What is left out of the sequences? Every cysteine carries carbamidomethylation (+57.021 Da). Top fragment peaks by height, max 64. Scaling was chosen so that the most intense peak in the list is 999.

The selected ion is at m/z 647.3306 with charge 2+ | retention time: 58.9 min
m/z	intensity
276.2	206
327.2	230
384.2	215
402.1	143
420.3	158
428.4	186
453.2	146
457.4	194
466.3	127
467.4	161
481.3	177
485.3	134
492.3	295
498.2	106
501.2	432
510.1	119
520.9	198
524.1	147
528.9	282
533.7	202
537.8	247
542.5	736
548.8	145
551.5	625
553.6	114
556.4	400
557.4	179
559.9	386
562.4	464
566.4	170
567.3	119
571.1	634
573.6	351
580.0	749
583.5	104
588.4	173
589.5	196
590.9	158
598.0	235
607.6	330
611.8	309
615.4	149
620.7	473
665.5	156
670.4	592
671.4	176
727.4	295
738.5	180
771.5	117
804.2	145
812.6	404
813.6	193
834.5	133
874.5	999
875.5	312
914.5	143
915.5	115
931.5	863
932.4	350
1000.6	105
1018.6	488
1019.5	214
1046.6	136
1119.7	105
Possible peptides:
1) ATVRGANGFGSTGV (confidence 99%)
Modifications: none
Monoisotopic mass: 1292.6473 Da
Precursor mass error: -0.5 ppm
Share of listed intensity explained: 39%
Bonds covered: 10 of 13
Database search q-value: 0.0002
Species: Schizosaccharomyces pombe
Precursor neutral mass: 1292.647 Da
Order not fixed by the main ion series: T2-R4, G13-V14
Labelled peaks:
y3	276.2
y5	420.3
b4	428.4
a5 or b10-H2O 2+	457.4
b5-H2O	467.4
b5	485.3
b6	556.4
b6 13C	557.4
y6	567.3
y13 2+	611.8
b7	670.4
b7 13C	671.4
b8	727.4
y8	738.5
b9	874.5
b9 13C	875.5
b10-NH3	914.5
b10	931.5
b10 13C	932.4
b11-H2O	1000.6
b11	1018.6
b11 13C	1019.5
b12	1119.7

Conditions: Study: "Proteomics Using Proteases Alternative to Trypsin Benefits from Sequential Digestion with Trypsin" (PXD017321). The sample originates from Schizosaccharomyces pombe OY26. Cells lysed in RIPA with protease inhibitors, short in-gel run on 4-12% Bis-Tris gel, reduction/alkylation, in-gel digestion (AspN or GluC, 16 h), C18 StageTip desalting; nanoLC C18 110 min gradient, Orbitrap Elite, top-20 CID in ion trap. Sample conditions: strain: oy26; material: whole cell lysate; extract: in-gel digest with GluC. Protease: Glu-C. Measured on LTQ Orbitrap Elite (CID). Expect fragment mass errors of up to 0.5 m/z.